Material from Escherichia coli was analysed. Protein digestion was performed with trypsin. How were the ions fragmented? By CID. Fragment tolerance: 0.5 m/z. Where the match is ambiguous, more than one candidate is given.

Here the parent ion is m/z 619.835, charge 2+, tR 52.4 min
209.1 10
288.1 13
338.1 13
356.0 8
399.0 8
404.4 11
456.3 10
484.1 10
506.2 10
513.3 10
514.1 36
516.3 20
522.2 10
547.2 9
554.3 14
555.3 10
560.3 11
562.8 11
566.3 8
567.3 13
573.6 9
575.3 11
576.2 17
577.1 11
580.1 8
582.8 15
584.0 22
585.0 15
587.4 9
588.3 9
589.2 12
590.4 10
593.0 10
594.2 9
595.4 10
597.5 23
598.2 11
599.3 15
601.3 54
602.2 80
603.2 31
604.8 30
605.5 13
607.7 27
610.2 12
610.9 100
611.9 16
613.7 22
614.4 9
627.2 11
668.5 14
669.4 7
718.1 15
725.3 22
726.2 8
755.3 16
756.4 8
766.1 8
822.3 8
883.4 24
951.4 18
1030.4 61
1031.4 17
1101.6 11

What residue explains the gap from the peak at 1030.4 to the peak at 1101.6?
The residue mass of alanine (A) is 71.0, which matches the gap of 71.2.

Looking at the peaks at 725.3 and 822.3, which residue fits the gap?
The residue matching the gap of 97.0 is proline (P), residue mass 97.1.

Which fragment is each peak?
209.1 b2+, 288.1 y2+, 338.1 b3-H2O+, 356.0 b3+, 484.1 b4+, 514.1 y4+, 610.2 y5-NH3+, 610.9 precursor-H2O++, 627.2 y5+, 725.3 b6+, 726.2 b6+ isotope, 755.3 y6+, 756.4 y6+ isotope, 822.3 b7+, 883.4 y7+, 951.4 b8+, 1030.4 y8+, 1031.4 y8+ isotope, 1101.6 y9+

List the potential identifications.
HAFQQLPELR 0.99

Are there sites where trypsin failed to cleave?
No, none.